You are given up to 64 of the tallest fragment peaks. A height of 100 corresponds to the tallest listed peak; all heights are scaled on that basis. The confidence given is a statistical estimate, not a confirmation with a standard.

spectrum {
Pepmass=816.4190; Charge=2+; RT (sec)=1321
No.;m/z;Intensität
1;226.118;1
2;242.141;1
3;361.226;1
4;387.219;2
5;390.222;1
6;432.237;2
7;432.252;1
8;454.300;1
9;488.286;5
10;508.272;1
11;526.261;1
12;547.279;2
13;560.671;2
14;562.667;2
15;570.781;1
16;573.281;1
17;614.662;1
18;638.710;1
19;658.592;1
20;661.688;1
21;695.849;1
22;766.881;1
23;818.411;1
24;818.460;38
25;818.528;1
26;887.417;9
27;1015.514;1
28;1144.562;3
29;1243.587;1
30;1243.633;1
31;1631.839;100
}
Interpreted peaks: y5 = 547.28, y8 = 887.42, y9 = 1015.51, y10 = 1144.56, y11 = 1243.63, y12 2+ = 695.85, y14 2+ = 766.88, b5 = 488.29, parent = 1631.84
Match: VAAFVEKPDQATAER, probability 0.90
Modifications: none | Formula: C71H114N20O24 | Calculated mass: 1630.8315 Da | Precursor mass error: -4.9 ppm | Share of listed intensity explained: 65% | From protein: mannose-1-phosphate guanylyltransferase (CCNA_03733, A0A0H3CDV9) | Termini: one end was not made by the enzyme | Residues the ladder does not order: P8-Q10, A11-R15

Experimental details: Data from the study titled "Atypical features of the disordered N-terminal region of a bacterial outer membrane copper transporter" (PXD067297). Biological source: Caulobacter vibrioides NA1000. The sample: strain: NA1000; medium: PYE. The enzyme used for digestion was trypsin. For these measurements the instrument was timsTOF Pro.